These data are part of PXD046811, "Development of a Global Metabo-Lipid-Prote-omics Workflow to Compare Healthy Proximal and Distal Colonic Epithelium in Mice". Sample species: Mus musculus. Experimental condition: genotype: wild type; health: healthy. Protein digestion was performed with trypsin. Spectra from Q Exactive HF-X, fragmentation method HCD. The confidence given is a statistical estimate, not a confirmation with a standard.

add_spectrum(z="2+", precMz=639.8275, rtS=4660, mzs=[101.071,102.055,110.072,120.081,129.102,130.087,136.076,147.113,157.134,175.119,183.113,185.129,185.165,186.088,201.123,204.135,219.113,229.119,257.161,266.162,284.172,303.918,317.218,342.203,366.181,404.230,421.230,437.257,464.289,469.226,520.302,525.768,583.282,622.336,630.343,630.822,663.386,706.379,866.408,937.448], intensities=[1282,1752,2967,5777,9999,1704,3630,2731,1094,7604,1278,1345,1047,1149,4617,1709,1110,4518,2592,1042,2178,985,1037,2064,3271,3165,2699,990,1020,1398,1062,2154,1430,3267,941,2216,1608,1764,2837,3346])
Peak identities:
imm(H)	110.072
y1-H2O	129.102
y1-NH3	130.087
y1	147.113
IA-CO internal	157.134
IA internal	185.129
a2	201.123
b2	229.119
y2-H2O	266.162
y2	284.172
b3	342.203
y3	421.230
y7++	469.226
y4	520.302
y8++	525.768
y9++	583.282
parent-H2O++	630.822
y5	706.379
y6	866.408
y7	937.448
Likeliest peptide: LDIAC[Carbamidomethyl]WVHHK (near certain)
Modifications: carbamidomethylation on C5
Formula: C58H87N17O14S
Mass error: +5.1 ppm
Backbone bonds with an ion: 9 of 9
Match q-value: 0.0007
Cleavage: one end was not made by the enzyme